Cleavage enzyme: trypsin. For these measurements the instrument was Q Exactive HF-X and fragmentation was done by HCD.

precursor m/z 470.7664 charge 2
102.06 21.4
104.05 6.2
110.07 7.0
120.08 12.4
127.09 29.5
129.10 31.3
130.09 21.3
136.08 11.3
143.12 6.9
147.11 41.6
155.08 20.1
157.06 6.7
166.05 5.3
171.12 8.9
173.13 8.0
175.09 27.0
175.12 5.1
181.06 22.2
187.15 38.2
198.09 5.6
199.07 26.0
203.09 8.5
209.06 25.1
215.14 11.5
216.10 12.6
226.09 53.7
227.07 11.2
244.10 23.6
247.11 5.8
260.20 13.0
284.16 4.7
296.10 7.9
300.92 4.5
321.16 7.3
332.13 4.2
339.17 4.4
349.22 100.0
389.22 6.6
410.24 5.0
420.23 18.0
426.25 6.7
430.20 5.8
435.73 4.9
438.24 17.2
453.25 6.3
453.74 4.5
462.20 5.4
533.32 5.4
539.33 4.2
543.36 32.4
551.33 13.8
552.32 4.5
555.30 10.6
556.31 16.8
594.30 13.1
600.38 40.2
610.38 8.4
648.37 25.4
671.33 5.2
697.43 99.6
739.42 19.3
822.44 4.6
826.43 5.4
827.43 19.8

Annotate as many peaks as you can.
| m/z | ion |
|---|---|
| 147.11 | y1 |
| 260.20 | y2 |
| 543.36 | y5 |
| 600.38 | y6 |
| 697.43 | y7 |
| 349.22 | y7²⁺ |
| 244.10 | b2 |
| 129.10 | y1-H2O |
| 130.09 | y1-NH3 |
| 215.14 | y4-NH3²⁺ |
| 226.09 | b2-H2O |
| 227.07 | b2-NH3 |
| 102.06 | a1 |
| 216.10 | a2 |
| 127.09 | int. PG-CO |
| 155.08 | int. PG |
| 284.16 | int. PSV |
| 339.17 | int. PGPS |
| 438.24 | int. PGPSV |
| 551.33 | int. PGPSVI |

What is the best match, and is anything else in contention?
ENPGPSVIK (99%)

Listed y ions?
y1, y2, y5, y6 and y7.

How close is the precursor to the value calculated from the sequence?
The mass error is +16.7 ppm, as the calculated m/z is 470.7585.